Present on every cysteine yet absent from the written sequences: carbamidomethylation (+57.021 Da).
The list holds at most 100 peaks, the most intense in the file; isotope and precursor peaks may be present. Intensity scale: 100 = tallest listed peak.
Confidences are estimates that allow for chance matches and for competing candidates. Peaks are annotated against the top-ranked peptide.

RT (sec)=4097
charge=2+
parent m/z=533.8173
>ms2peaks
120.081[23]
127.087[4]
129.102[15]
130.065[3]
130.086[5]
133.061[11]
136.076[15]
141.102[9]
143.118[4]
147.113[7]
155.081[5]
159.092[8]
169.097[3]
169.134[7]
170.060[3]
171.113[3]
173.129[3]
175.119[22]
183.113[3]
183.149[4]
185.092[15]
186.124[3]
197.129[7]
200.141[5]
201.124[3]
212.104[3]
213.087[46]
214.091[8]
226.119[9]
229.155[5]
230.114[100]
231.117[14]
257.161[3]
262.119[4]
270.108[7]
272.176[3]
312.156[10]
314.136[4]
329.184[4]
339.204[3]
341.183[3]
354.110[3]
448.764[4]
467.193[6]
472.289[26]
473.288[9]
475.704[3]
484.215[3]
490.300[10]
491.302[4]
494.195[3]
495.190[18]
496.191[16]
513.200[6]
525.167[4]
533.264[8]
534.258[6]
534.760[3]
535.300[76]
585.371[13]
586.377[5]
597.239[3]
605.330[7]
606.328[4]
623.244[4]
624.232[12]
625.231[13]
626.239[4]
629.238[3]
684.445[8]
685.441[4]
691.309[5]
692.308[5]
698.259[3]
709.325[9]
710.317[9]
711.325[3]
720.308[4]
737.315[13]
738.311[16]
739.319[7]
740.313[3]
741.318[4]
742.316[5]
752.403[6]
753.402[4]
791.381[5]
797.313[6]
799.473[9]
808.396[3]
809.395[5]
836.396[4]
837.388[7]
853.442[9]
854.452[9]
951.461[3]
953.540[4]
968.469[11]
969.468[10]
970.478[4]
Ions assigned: y1 +R = 175.119; y4 +PSI = 472.289; y5 +I = 585.371; y6 +V = 684.445; y7 +D = 799.473; y8^2 +P = 448.764; y9 +G = 953.540; b2 +LG = 171.113; a2 = 143.118; y4 13C = 473.288; y5 13C = 586.377
Candidates, best first:
1. LGPDVIPSIR (90%)
Modified residues: none; Theoretical neutral mass: 1065.6182 Da; Cleavages seen: 7 of 9; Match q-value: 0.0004; Protein match: DUF1479 domain protein (SEUCBS140593_002096, A0ABP0B3S4); Residues: 80-89; Observed mass: 1065.620 Da; Order not fixed by the main ion series: P7-I9

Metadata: Organism of origin: Sporothrix sp. Proteolysis was carried out with trypsin. Peptides were fragmented with HCD and the spectra were recorded on Orbitrap Exploris 480.